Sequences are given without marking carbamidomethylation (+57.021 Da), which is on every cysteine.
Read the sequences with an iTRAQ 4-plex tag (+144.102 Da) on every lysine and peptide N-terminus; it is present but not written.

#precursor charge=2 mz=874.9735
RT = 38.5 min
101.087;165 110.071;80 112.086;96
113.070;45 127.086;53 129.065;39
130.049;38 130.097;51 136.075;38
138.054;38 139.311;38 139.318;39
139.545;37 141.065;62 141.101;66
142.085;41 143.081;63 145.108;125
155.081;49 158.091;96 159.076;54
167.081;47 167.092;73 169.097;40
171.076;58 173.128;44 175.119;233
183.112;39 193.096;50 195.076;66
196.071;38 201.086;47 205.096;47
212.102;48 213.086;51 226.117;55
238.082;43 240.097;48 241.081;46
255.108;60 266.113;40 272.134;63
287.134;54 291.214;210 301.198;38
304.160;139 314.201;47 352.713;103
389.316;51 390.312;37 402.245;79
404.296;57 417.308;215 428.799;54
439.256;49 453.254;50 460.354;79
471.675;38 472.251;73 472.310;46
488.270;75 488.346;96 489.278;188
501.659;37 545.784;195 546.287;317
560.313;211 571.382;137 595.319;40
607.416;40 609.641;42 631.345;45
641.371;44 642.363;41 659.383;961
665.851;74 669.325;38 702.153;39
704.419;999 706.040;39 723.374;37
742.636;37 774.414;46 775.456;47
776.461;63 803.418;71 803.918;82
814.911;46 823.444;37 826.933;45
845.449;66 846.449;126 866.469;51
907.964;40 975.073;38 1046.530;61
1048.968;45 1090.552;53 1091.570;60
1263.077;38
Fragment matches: 175.119 y1; 402.245 y3; 489.278 y4; 560.313 y5; 659.383 y6; 774.414 y7; 845.449 y8; 417.308 b1; 488.346 b2; 704.419 b4; 775.456 b5; 488.270 b7++; 1090.552 b8; 545.784 b8++; 595.319 b9++; 158.091 y1-NH3; 272.134 y2-NH3; 472.251 y4-NH3; 641.371 y6-H2O; 642.363 y6-NH3; 571.382 b3-H2O; 389.316 a1; 460.354 a2; 866.469 precursor-NH3++; 141.065 int AS-H2O; 159.076 int AS; 201.086 int AE; 112.086 imm R-NH3; 145.108 whole tag
Interpretation: KATDAEADVASLNR - near certain
Monoisotopic mass: 1747.9308 Da
Intensity explained: 52%
Neutral mass: 1747.932 Da
Residues the ladder does not order: T3-D4, L12-N13

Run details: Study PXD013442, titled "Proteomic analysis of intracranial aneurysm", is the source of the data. Sampled organism(s): Homo sapiens. The study examines the proteomic basis of intracranial aneurysm formation, rupture and subsequent cerebral vasospasm. Pooled brain vessel tissue and serum from three patient subgroups with intracranial aneurysm and a control group without cerebrovascular disorder were compared by iTRAQ labelling, with each run holding all four groups. Sample details: material: brain vessel tissue; groups in itraq mix: control and three intracranial aneurysm subgroups (pooled). Cleavage enzyme: trypsin. The fragmentation method was HCD, and the measurements were made on LTQ Orbitrap.